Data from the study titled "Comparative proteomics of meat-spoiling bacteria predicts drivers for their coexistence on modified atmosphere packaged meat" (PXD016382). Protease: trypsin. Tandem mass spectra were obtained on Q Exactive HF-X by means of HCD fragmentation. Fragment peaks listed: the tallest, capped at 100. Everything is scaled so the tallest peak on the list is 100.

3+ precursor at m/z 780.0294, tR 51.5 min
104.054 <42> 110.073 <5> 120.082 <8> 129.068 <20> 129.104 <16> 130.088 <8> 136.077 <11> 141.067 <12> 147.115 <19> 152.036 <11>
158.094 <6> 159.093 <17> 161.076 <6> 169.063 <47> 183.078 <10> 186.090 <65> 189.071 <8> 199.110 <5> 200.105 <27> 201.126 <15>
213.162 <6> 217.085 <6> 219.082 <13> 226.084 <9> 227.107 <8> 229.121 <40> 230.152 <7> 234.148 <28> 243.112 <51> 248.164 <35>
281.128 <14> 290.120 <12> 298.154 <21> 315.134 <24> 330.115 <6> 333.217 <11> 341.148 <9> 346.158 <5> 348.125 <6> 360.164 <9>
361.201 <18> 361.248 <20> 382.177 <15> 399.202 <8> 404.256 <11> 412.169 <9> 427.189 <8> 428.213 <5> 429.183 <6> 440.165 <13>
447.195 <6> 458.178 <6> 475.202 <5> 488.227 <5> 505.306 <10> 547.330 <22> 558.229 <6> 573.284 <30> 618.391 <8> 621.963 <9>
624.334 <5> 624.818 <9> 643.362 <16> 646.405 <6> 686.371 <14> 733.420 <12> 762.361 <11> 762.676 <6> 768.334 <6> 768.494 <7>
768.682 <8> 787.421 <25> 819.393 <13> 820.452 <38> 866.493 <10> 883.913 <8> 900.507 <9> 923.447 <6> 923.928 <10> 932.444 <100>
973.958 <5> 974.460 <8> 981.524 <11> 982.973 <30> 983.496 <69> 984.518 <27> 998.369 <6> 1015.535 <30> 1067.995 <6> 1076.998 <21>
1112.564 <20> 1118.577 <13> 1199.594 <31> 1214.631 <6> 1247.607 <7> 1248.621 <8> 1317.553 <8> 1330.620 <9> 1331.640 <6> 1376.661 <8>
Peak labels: y1 (147.115), y2 (248.164), y3 (361.248), y4 (547.330), y5 (646.405), y7 (866.493), y8 (981.524), y9 (1118.577), y11 (1376.661), y13^2 (819.393), y14^2 (883.913), y15^2 (932.444), y16^2 (982.973), y18^2 (1076.998), b2 (186.090), b3 (243.112), b5 (475.202), y1-18 (129.104), y1-17 (130.088), y2-18 (230.152), y15-17^2 (923.928), y16-18^2 (973.958), y16-17^2 (974.460), y18-18^2 (1067.995), b2-17 (169.063), b3-17 (226.084), b5-17 (458.178), a2 (158.094), internal GM-28 (161.076), internal GM (189.071), internal TP (199.110), internal PE (227.107), internal GMT (290.120), internal PEN (341.148), Imm-M (104.054), Imm-H (110.073), Imm-F (120.082), Imm-Y (136.077), Imm-W (159.093)
Peptide call: GQGMTPENFEEHDGYVWLTK 99%
Calculated mass: 2337.0372 Da; Mass error: +12.5 ppm; Backbone bonds with an ion: 15 of 19; Species: Leuconostoc gelidum; Measured neutral mass: 2337.066 Da
Likely co-fragmented peptide: LDMSEYSDLTAVSK/2 at m/z 779.88, with b2 (229.121), y2 (234.148), y3 (333.217), b3 (360.164), y4 (404.256), b4 (447.195), y5 (505.306), y6 (618.391), y7 (733.420), y8 (820.452), y10 (1112.564), y11 (1199.594)